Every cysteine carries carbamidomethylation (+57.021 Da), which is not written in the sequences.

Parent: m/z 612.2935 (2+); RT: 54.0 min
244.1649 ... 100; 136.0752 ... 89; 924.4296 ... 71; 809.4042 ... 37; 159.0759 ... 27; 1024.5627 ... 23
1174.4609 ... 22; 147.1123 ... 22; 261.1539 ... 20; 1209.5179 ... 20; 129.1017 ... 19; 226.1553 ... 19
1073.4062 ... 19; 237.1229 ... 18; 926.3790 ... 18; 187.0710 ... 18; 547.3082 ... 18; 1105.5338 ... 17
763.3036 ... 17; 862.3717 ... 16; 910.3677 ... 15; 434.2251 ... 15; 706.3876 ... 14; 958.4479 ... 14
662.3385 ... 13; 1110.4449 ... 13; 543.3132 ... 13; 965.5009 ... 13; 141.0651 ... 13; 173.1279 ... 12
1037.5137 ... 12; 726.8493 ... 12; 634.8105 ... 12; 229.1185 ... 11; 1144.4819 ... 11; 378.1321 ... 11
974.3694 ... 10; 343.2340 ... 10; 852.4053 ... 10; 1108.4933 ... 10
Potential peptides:
1) GEIDFDISEAK - 99%
Mods: none
Chemical formula: C53H82N12O21
Calculated monoisotopic mass: 1222.5717 Da
Error: +0.6 ppm
Explained intensity: 31%
Cleavages seen: 7 of 10
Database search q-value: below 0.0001
Stretches of unproven order: G1-E2, S8-A10
Marked peaks: 147.1123 (y1); 434.2251 (y4); 547.3082 (y5); 662.3385 (y6); 809.4042 (y7); 924.4296 (y8); 1037.5137 (y9); 187.0710 (b2); 129.1017 (y1-H2O); 159.0759 (a2); 378.1321 (int DFD)

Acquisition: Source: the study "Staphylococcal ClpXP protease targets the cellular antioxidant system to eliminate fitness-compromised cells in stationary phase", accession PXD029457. Biological source: Staphylococcus aureus. Enzyme used for proteolysis: trypsin. Acquisition was done on Orbitrap Fusion Lumos.